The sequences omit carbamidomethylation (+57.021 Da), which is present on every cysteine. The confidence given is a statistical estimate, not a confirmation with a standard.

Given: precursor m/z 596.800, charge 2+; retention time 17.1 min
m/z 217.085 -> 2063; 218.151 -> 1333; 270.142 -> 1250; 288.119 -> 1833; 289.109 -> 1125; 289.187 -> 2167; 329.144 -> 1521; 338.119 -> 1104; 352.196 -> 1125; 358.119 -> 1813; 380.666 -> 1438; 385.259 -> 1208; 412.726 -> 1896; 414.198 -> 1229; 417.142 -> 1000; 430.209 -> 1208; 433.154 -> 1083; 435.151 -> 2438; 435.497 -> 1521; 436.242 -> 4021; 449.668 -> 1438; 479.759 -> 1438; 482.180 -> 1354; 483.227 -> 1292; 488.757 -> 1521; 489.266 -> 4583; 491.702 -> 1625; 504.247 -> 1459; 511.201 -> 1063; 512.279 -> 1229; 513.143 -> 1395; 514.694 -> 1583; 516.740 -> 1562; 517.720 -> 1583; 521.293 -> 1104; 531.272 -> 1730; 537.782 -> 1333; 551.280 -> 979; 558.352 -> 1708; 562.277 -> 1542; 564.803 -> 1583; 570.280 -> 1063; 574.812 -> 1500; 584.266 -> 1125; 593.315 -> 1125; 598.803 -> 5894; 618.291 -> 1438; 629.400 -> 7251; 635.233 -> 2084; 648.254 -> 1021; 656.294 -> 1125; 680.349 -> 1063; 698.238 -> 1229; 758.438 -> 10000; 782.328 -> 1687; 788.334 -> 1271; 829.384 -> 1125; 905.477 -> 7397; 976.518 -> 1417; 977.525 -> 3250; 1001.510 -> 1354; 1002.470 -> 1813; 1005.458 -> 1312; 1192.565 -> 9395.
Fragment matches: 218.151 (y2) | 289.187 (y3) | 558.352 (y6) | 629.400 (y7) | 758.438 (y8) | 905.477 (y9) | 976.518 (y10) | 488.757 (y10++) | 217.085 (b2) | 288.119 (b3) | 435.151 (b4) | 635.233 (b6) | 479.759 (y10-H2O++) | 417.142 (b4-H2O)
Potential peptides:
  SEAM(ox)EAVAVAAK: 99%
Backbone bonds with an ion: 7 of 11; Neutral mass: 1191.585 Da; Residues the ladder does not order: S1-E2, V7-V9, A11-K12

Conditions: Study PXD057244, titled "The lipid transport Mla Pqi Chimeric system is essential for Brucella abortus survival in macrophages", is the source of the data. The material is from Brucella abortus. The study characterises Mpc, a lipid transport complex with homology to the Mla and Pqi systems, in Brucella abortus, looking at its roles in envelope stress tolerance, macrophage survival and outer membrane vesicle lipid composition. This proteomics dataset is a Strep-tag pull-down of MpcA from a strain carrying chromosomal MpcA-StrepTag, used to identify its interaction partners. The digest was prepared with trypsin. Mass spectrometer used: timsTOF Pro.